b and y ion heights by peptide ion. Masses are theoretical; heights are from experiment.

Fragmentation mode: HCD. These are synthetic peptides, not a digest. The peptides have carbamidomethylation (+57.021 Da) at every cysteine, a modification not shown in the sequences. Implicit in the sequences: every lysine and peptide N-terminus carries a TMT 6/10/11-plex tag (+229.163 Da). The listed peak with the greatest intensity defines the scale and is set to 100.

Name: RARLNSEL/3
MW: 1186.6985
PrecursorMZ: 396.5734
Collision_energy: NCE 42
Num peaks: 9
132.102 100 y1
193.639 16 b1++
307.208 30 b3++
363.750 38 b4++
386.271 16 b1
420.772 70 b5++
457.308 12 b2
464.288 16 b6++
528.809 6 b7++

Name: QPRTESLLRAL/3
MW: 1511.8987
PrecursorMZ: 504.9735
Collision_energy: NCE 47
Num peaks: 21
132.102 18 y1
203.139 10 y2
306.195 11 b3++
356.719 4 b4++
358.229 100 b1
359.240 27 y3
421.240 24 b5++
455.282 12 b2
464.756 49 b6++
472.324 33 y4
521.298 30 b7++
529.819 2 y9++
577.840 14 b8++
578.346 18 y10++
585.408 9 y5
672.440 29 y6
801.483 12 y7
841.473 5 b5
902.531 15 y8
928.505 7 b6
1041.589 10 b7

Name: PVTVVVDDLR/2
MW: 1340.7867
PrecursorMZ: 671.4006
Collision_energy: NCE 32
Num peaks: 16
175.119 18 y1
288.203 100 y2
403.230 15 y3
426.291 8 b2
527.339 6 b3
617.325 3 y5
626.407 13 b4
716.394 3 y6
725.476 13 b5
815.462 6 y7
824.544 10 b6
916.510 10 y8
939.571 20 b7
1015.578 4 y9
1054.598 93 b8
1167.682 6 b9

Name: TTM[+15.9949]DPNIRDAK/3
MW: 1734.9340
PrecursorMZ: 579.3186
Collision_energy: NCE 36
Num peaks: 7
331.218 2 b1
376.276 1 y1
432.266 1 b2
447.313 4 y2
521.814 100 y7++
562.340 4 y3
694.328 11 b4

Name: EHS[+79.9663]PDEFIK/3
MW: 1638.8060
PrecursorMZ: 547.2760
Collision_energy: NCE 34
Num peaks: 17
245.184 2 y2++
248.639 5 b2++
332.139 13 b3++
359.213 10 b1
376.276 100 y1
438.179 66 b5++
489.279 5 y6++
489.360 86 y2
496.272 21 b2
502.700 48 b6++
576.234 9 b7++
636.428 52 y3
765.471 25 y4
875.350 2 b5
880.498 6 y5
977.551 2 y6
1004.392 2 b6

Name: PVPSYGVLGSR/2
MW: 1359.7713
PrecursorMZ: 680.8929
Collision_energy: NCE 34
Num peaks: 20
175.119 29 y1
262.151 3 y2
319.172 5 y3
327.223 6 b1
426.291 100 b2
432.257 5 y4
468.251 2 y9++
531.325 2 y5
588.346 5 y6
610.376 7 b4
751.410 4 y7
773.440 5 b5
830.461 18 b6
838.442 4 y8
929.529 19 b7
935.495 79 y9
1034.563 8 y10
1042.613 7 b8
1099.635 4 b9
1186.667 9 b10

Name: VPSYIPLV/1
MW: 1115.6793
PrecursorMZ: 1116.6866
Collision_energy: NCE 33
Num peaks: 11
231.170 3 y2
328.223 24 y3
329.239 94 b1
426.291 4 b2
441.307 3 y4
513.323 15 b3
676.387 100 b4
788.455 6 y7
789.471 84 b5
886.524 2 b6
999.608 5 b7

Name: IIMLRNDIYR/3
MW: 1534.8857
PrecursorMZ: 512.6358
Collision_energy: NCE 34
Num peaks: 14
175.119 31 y1
338.182 8 y2
343.254 12 b1
428.786 12 b5++
451.266 35 y3
456.338 23 b2
543.321 100 b7++
566.293 8 y4
587.379 23 b3
597.327 12 y9++
599.863 23 b8++
680.336 15 y5
681.394 23 b9++
700.463 4 b4

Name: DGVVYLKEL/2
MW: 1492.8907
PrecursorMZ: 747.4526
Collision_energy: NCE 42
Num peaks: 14
345.197 45 b1
402.219 51 b2
501.287 100 b3
600.355 85 b4
617.384 16 b7++
618.402 35 y3
681.905 8 b8++
731.486 21 y4
763.419 57 b5
876.503 23 b6
894.550 25 y5
993.618 10 y6
1092.687 2 y7
1149.708 9 y8